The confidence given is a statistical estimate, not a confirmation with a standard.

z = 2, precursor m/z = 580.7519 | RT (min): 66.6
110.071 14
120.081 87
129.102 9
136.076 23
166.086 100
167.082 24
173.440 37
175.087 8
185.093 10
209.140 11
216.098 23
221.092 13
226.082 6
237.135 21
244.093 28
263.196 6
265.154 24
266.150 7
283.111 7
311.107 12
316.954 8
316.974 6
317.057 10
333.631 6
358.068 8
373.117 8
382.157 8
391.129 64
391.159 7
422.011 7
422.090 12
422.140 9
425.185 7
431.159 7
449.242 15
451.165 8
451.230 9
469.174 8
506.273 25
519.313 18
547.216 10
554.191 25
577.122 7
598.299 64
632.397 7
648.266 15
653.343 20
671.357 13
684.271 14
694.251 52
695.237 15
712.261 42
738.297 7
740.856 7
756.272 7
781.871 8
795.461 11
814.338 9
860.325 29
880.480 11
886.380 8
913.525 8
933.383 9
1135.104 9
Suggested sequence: NEM[Oxidation]YGTPSVF
Probability: 99%
Close rivals: -
Modified residues: oxidation on M3
Molecular formula: C51H73N11O18S
Calculated monoisotopic mass: 1159.4856 Da
Matched intensity: 55%
From protein: Protein sel-1 homolog 3 (SEL1L3, Q68CR1)
Protein's organism: Homo sapiens
Observed mass: 1159.489 Da
Order not shown by the fragments: N1-E2, G5-T6, P7-S8
Fragment assignments: 120.081 is imm(F) | 136.076 is imm(Y) | 166.086 is y1 | 167.082 is int PS-H2O | 185.093 is int PS | 216.098 is a2 | 221.092 is int YG | 226.082 is b2-H2O | 244.093 is b2 | 265.154 is y2 | 283.111 is int M[Oxidation]Y-CO | 311.107 is int M[Oxidation]Y | 373.117 is b3-H2O | 391.129 is b3 | 449.242 is y4 | 469.174 is int M[Oxidation]YGT | 547.216 is b5-CH4SO | 554.191 is b4 | 648.266 is b6-CH4SO | 684.271 is a6 | 694.251 is b6-H2O | 695.237 is b6-NH3 | 712.261 is b6

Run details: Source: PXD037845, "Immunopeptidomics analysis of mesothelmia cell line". Organism of origin: Homo sapiens. There was no protease digestion in this experiment. The experiment used Orbitrap Fusion as its mass spectrometer.